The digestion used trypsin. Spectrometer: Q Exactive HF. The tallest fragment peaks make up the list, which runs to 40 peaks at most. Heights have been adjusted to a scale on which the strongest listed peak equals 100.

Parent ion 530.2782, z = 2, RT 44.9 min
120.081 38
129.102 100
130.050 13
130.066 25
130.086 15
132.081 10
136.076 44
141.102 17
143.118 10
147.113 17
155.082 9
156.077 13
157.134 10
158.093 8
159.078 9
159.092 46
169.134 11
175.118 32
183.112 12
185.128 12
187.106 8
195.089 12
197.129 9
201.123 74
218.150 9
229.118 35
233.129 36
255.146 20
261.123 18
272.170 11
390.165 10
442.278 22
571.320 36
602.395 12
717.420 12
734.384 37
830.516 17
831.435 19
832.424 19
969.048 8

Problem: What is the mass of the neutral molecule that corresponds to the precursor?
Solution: It comes to 1058.542 Da, via (m/z − 1.00728) × 2.

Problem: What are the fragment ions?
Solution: 175.12 (y1 +R); 272.17 (y2 +P); 442.28 (y4 +VA); 571.32 (y5 +E); 734.38 (y6 +Y); 831.44 (y7 +P); 229.12 (b2 +DL); 158.09 (y1-NH3); 255.15 (y2-NH3); 201.12 (a2); 390.17 (internal PYE); 136.08 (imm(Y))

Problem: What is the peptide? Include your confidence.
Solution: {"DLPYEVAPR": 0.99}

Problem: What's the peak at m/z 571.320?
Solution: m/z 571.320 is assigned as y5, that is, the last 5 residues (EVAPR), charge 1+.